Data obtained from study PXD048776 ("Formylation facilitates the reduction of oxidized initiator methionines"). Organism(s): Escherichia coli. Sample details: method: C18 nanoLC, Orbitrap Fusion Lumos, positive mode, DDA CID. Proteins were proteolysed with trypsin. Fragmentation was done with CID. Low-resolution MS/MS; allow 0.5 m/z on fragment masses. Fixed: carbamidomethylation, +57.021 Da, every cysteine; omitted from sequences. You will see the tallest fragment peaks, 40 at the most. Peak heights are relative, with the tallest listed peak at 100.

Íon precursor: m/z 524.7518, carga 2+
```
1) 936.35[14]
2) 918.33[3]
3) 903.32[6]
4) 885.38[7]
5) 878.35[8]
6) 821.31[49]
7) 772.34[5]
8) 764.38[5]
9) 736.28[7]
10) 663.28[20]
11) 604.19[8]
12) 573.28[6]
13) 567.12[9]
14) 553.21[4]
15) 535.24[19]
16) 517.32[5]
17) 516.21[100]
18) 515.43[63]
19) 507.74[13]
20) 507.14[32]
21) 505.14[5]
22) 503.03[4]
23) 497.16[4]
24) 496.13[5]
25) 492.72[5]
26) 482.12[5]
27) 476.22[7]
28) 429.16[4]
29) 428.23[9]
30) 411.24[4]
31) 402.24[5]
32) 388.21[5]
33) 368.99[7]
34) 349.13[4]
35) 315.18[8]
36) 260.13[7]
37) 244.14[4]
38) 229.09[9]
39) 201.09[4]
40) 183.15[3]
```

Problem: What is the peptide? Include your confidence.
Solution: [-17.0265]-QQEIAFSDK (fairly high, 95%)

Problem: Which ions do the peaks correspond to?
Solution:
y2-H2O 244.14
y3 349.13
b3 368.99
b4 482.12
y4 496.13
p-H2O^2 516.21
b5-H2O 535.24
b5 553.21
y5 567.12
y6-NH3 663.28
b8-NH3 885.38

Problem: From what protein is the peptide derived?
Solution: Lysine/arginine/ornithine-binding periplasmic protein (argT, P09551), residues 100 to 108.